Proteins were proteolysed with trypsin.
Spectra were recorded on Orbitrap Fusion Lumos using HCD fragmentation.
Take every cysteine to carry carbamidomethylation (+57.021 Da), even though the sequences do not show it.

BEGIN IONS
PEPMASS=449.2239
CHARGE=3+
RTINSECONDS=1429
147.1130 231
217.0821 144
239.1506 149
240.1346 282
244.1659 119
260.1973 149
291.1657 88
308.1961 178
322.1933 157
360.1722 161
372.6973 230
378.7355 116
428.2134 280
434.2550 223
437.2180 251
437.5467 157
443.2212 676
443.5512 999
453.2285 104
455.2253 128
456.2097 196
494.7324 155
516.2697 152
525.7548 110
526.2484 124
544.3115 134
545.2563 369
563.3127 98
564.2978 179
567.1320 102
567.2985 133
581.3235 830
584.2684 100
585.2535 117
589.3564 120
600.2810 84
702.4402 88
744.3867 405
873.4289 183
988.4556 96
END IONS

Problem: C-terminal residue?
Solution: The residue is lysine (K).

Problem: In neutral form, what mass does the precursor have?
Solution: 1344.650 Da, which is the difference m/z − 1.00728 multiplied by 3.

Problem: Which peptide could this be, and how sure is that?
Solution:
1) QKTDEYFRMK - confident

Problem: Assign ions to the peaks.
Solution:
443.5512,parent-NH3+++
581.3235,y4
443.2212,parent-H2O+++
744.3867,y5
545.2563,y8++
240.1346,b2-NH3
428.2134,y6-H2O++
437.2180,y6++
147.1130,y1
372.6973,y5++
434.2550,y3
456.2097,b4-NH3
873.4289,y6
564.2978,y4-NH3
494.7324,y7++
239.1506,b2-H2O
217.0821,internal-TD
455.2253,b4-H2O
526.2484,b8-NH3++
585.2535,b5-NH3
525.7548,b8-H2O++
584.2684,b5-H2O
563.3127,y4-H2O
988.4556,y7
291.1657,y4++
600.2810,b9++

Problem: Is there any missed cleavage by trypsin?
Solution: Missed cleavage count: 2; located after K2 and R8.

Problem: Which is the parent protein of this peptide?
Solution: TBC1 domain family member 15 (TBC1D15, Q8TC07, Homo sapiens), residues 378 to 387 (shared; other genes: 1).

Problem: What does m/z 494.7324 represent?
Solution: The ion observed at m/z 494.7324 is y7++. It represents the last 7 residues (DEYFRMK), charge 2+.